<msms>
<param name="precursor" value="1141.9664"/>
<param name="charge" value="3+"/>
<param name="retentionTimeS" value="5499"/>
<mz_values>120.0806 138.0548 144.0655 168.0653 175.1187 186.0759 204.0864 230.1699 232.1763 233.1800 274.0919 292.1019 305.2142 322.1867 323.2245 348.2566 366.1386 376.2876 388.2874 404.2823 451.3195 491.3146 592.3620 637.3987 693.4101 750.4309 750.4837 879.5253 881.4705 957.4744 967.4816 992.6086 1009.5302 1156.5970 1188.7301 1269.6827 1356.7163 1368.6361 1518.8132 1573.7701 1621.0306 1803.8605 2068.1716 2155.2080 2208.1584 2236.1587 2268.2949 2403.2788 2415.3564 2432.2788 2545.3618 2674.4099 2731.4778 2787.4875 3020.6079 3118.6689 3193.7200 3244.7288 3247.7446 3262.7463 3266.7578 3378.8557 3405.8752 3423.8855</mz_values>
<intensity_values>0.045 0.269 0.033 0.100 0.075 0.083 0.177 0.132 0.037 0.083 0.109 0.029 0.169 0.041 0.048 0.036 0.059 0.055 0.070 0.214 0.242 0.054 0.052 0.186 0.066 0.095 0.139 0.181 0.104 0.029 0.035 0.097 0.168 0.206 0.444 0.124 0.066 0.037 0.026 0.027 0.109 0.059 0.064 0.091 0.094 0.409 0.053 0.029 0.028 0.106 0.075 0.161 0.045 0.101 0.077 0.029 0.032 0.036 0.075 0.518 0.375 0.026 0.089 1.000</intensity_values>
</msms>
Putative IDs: {"[TMTpro]-VSTTGMQFLSGC[Carbamidomethyl]TEK[TMTpro]PVIELWK[TMTpro]": "99%"}
Chemical formula: C136[13C]21H254N30[15N]6O43S2
Calculated monoisotopic mass: 3422.8764 Da
Error: +0.3 ppm
Share of listed intensity explained: 66%
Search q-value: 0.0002
Order taken from the database: G11-C12, T13-E14, P16-V17
Marked peaks:
- 120.0806: imm(F)
- 305.2142: tag ion
- 376.2876: a(1)
- 404.2823: b(1)
- 451.3195: y(1)
- 491.3146: b(2)
- 592.3620: b(3)
- 637.3987: y(2)
- 693.4101: b(4)
- 750.4309: b(5)
- 750.4837: y(3)
- 879.5253: y(4)
- 881.4705: b(6)
- 992.6086: y(5)
- 1009.5302: b(7)
- 1156.5970: b(8)
- 1188.7301: y(7)
- 1269.6827: b(9)
- 1356.7163: b(10)
- 1573.7701: b(12)
- 1621.0306: y(8)
- 1803.8605: b(14)
- 2068.1716: y(12)
- 2155.2080: y(13)
- 2208.1584: a(15)
- 2236.1587: b(15)
- 2268.2949: y(14)
- 2415.3564: y(15)
- 2432.2788: b(17)
- 2545.3618: b(18)
- 2674.4099: b(19)
- 2731.4778: y(18)
- 2787.4875: b(20)
- 3020.6079: y(21)
- 3423.8855: precursor

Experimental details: Organism of origin: Rattus norvegicus. Recorded for this sample: material: hippocampus; time: aged (70 weeks old at start); tmt mix: ethanol gavage and water gavage rats; fraction: 16. Cleavage enzyme: trypsin. The experiment used Q Exactive HF as its mass spectrometer.